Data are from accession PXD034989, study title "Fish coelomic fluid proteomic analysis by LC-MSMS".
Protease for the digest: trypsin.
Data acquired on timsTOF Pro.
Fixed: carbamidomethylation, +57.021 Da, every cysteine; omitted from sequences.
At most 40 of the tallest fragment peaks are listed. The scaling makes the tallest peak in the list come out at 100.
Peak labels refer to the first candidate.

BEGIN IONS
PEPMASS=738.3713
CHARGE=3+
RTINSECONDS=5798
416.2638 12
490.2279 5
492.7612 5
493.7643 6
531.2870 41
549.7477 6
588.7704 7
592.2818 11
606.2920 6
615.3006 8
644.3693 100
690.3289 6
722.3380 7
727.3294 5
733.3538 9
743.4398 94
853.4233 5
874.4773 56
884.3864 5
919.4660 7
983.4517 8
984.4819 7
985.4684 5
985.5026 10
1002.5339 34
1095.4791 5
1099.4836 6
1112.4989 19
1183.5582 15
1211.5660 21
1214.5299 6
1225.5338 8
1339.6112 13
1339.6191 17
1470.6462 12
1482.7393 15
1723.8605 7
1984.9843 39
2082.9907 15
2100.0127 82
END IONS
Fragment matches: 416.2638 y3, 490.2279 b4, 492.7612 y8-H2O^2, 531.2870 y4, 606.2920 b10^2, 644.3693 y5, 727.3294 b12-NH3^2, 733.3538 y12-NH3^2, 743.4398 y6, 853.4233 y14-H2O^2, 874.4773 y7, 919.4660 y15^2, 983.4517 b8, 984.4819 y16-NH3^2, 985.5026 y8-NH3, 1002.5339 y8, 1095.4791 b9-NH3, 1112.4989 b9, 1211.5660 b10, 1339.6191 b11, 1470.6462 b12, 1482.7393 y12, 1723.8605 y14, 1984.9843 y16, 2082.9907 y17-NH3, 2100.0127 y17
Possible sequences:
* IDFNQLHDEVQMVLDQIR (confidence 99%)
PTMs: none
Formula: C96H153N27O31S
Intensity explained: 85%
Bonds covered: 13 of 17
Protein: Uncharacterized protein LOC113062365 (LOC113062365, A0A6P6LTY4)
Position in protein: 190-207